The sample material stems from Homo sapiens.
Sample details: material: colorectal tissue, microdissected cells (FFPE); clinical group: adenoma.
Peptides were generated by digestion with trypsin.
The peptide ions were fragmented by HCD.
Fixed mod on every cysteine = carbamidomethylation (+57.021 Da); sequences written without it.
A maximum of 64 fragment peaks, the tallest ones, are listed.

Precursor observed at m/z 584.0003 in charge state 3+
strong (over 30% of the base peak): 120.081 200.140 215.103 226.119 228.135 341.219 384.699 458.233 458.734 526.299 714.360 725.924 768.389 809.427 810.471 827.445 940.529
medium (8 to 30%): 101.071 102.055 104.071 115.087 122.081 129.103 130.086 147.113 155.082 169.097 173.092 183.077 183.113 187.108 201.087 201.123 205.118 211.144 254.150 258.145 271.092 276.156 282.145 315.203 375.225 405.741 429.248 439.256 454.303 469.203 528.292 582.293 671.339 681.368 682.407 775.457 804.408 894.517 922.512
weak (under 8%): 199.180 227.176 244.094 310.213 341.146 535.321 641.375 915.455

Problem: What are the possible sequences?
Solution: EAVSGRVQLPQPLVEK (near certain, 99%)

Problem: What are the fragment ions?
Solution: 147.11 -> y1; 276.16 -> y2; 375.23 -> y3; 810.47 -> y7; 405.74 -> y7++; 682.41 -> y12++; 725.92 -> y13++; 775.46 -> y14++; 201.09 -> b2; 827.45 -> b8; 940.53 -> b9; 129.10 -> y1-H2O; 130.09 -> y1-NH3; 258.15 -> y2-H2O; 183.08 -> b2-H2O; 282.15 -> b3-H2O; 681.37 -> b7-H2O; 809.43 -> b8-H2O; 922.51 -> b9-H2O; 102.06 -> a1; 173.09 -> a2; 310.21 -> PLV internal; 341.22 -> VQL internal; 439.26 -> PLVE internal; 535.32 -> PQPLV internal; 101.07 -> immonium Q